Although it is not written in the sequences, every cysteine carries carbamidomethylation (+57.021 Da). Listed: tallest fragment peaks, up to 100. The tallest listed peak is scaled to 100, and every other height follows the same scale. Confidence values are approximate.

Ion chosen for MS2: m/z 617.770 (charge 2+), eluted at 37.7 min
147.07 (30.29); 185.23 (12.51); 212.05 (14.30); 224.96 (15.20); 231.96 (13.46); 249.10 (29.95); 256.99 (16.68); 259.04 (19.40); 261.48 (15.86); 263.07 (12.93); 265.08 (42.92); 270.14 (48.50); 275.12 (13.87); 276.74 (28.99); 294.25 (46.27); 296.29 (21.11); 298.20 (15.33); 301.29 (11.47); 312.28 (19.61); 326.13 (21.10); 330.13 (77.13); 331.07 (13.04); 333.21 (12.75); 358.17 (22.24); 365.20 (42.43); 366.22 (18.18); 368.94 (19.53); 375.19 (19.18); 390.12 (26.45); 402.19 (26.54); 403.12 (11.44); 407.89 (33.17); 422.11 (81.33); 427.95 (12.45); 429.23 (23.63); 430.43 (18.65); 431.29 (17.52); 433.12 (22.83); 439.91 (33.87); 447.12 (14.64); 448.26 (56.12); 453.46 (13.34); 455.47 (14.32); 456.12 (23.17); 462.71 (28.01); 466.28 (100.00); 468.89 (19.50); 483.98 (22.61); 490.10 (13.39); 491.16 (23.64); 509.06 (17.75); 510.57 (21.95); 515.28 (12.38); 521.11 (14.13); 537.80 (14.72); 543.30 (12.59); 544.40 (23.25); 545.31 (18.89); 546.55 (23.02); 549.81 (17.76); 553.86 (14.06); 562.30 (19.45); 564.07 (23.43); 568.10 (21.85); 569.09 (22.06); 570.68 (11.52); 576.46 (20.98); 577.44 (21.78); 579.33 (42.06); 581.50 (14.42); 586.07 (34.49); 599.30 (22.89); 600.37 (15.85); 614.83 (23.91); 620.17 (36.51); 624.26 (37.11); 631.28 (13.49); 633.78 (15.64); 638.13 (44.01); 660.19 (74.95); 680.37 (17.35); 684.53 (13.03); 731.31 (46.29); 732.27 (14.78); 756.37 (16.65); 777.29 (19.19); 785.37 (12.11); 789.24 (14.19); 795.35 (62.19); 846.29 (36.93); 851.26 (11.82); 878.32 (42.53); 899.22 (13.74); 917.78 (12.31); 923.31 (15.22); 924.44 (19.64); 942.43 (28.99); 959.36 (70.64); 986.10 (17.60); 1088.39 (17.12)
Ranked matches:
#1 EYM(+15.99)DTLTAM(+15.99)K (0.99)
PTMs: oxidation on M3 and oxidation on M9; Molecular formula: C51H83N11O20S2; Theoretical neutral mass: 1233.5257 Da; Explained intensity: 22%; Bonds covered: 8 of 9; Protein's organism: Filifactor alocis; Precursor neutral mass: 1233.525 Da; Stretches of unproven order: E1-Y2
Interpreted peaks:
  466.28 y4
  422.11 b3-18
  795.35 y7
  294.25 y2
  265.08 a2
  365.20 y3
  579.33 y5
  147.07 y1
  942.43 y8
  924.44 y8-18
  562.30 y5-17
  680.37 y6
  1088.39 b9
  275.12 b2-18

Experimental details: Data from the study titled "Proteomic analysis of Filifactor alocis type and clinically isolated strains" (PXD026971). Sample from Filifactor alocis. Conditions of this sample: material: cells; medium: fastidious anaerobe agar; time: 3 days; extract: tryptic digest (PreOmics iST). Digestion protease: trypsin. Note that the data were acquired on Orbitrap Fusion with HCD fragmentation. Expect fragment mass errors of up to 0.5 m/z.